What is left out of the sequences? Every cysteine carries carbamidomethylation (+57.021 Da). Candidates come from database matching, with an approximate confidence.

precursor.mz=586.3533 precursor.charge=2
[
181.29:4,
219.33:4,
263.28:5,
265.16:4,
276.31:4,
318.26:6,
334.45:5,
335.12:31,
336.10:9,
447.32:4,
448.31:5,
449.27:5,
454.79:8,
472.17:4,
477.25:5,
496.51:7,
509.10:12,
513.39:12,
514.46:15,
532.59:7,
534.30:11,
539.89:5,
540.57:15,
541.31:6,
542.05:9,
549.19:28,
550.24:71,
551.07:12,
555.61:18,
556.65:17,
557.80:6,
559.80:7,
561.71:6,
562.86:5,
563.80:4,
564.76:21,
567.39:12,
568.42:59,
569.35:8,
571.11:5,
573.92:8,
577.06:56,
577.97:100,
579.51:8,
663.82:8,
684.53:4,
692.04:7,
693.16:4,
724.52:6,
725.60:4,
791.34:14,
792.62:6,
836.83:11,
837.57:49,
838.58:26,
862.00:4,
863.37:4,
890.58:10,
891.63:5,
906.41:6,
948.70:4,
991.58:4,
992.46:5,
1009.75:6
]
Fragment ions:
- 577.06: p-H2O(2+)
- 837.57: y7
- 335.12: b3
- 838.58: y7 isotope
- 791.34: b7
- 890.58: b8
- 318.26: b3-NH3
- 724.52: y6
- 448.31: b4
- 992.46: y9-NH3
- 891.63: b8 isotope
- 265.16: y2-NH3
- 181.29: y1
ID: R[+6.0201]GDLPFVVTR[+6.0201] (secure, 99%)
Modified residues: a heavy SILAC label on R1 and a heavy SILAC label on R10; Precursor error: +0.7 ppm; Matched intensity: 26%; Cleavages seen: 5 of 9; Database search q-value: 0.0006; Precursor neutral mass: 1170.692 Da

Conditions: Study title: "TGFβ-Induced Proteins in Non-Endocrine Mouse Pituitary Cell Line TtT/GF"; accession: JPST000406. The sample is from Mus musculus. Experimental condition: strain: TtT/GF; material: cultured cells; silac mix: vehicle (light) and TGFβ (heavy); fraction: fraction 23. Protease for the digest: trypsin. What were the spectra measured on? LTQ Orbitrap. The fragment scans are low resolution (about ±0.5 m/z).